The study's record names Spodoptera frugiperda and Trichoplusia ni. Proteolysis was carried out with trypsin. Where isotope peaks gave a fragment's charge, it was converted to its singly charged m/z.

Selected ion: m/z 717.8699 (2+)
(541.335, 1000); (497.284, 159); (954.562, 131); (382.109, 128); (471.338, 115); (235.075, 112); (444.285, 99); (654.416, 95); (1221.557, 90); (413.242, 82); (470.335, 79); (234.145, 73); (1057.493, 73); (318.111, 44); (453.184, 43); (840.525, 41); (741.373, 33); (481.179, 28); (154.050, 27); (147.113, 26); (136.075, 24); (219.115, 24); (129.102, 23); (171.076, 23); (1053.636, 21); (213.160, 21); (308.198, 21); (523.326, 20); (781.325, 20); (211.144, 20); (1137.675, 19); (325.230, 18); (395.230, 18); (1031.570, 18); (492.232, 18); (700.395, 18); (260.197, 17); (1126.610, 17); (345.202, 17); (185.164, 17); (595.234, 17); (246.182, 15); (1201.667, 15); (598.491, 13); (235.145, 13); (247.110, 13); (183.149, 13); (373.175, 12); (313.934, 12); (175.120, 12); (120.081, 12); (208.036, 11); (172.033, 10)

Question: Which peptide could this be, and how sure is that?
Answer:
1. SM(+15.99)M(+15.99)VNSVIPPLSK [99%]

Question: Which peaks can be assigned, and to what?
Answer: {"y5": 541.34, "y9": 954.56, "b3": 382.11, "b2": 235.08, "y4": 444.29, "y6": 654.42, "y2": 234.15, "b3-CH4SO": 318.11, "a4": 453.18, "y8": 840.53, "b4": 481.18, "y1": 147.11, "M(+15.99)V-CO internal": 219.12, "y1-H2O": 129.10, "b2-CH4SO": 171.08, "y10": 1053.64, "VI internal": 213.16, "IPP internal": 308.20, "y5-H2O": 523.33, "b7": 781.33, "IP internal": 211.14, "PPLS internal": 395.23, "VI-CO internal": 185.16, "M(+15.99)V internal": 247.11, "IP-CO internal": 183.15}

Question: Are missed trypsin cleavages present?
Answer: There are none.

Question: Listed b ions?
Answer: b2, b3, b4 and b7.

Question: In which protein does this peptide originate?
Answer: Nucleoporin Nup43 (LOC113496447, A0A7E5VT44, Trichoplusia ni), residues 305 to 317.

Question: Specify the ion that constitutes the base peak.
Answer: m/z 541.335 = y5; the last 5 residues (PPLSK), charge 1+.